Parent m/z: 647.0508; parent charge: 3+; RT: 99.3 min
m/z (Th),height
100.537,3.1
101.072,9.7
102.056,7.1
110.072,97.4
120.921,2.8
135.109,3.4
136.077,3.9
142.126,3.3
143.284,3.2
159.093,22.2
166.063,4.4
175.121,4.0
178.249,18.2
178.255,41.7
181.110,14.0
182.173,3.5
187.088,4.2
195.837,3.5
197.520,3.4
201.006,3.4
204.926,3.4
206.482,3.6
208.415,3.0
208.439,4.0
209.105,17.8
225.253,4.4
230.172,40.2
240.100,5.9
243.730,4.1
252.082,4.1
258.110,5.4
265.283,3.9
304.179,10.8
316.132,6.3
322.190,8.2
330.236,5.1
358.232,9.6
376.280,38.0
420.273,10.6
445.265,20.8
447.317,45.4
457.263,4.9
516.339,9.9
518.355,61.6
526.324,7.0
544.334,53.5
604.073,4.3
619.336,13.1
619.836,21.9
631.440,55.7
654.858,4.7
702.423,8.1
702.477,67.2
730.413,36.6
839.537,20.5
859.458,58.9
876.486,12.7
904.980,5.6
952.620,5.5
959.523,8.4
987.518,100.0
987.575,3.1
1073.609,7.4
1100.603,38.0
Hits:
1. (tmt)-QSVWEQIHALAAK(tmt) - high
PTMs: a TMT 6/10/11-plex tag on the N-terminus and a TMT 6/10/11-plex tag on K13
Error: +11.0 ppm
Intensity explained: 82%
Backbone bonds with an ion: 12 of 12
Protein's organism: Desulfitobacterium hafniense
Residues the ladder does not order: none
Interpreted peaks:
Q immonium: 101.072
E immonium: 102.056
H immonium: 110.072
W immonium: 159.093
int HA-CO: 181.110
int HA: 209.105
tag ion: 230.172
int EQ-H2O: 240.100
int EQ: 258.110
int WE: 316.132
int IHA: 322.190
a1: 330.236
b1: 358.232
y1: 376.280
y6++: 420.273
b2: 445.265
y2: 447.317
a3: 516.339
y3: 518.355
b3-H2O: 526.324
b3: 544.334
b8++: 619.336
y4: 631.440
b9++: 654.858
a4: 702.423
y5: 702.477
b4: 730.413
y6: 839.537
b5: 859.458
y7: 952.620
a6: 959.523
b6: 987.518
b7: 1100.603

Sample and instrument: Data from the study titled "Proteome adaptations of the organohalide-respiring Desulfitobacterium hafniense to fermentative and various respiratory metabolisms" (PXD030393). Derived from Desulfitobacterium hafniense DCB-2. Experimental condition: strain: DCB-2; material: cells; extract: OFF-Gel peptide fraction; fraction: 09. Enzyme used for proteolysis: trypsin. Fragmentation: HCD; instrument: Orbitrap Fusion Lumos.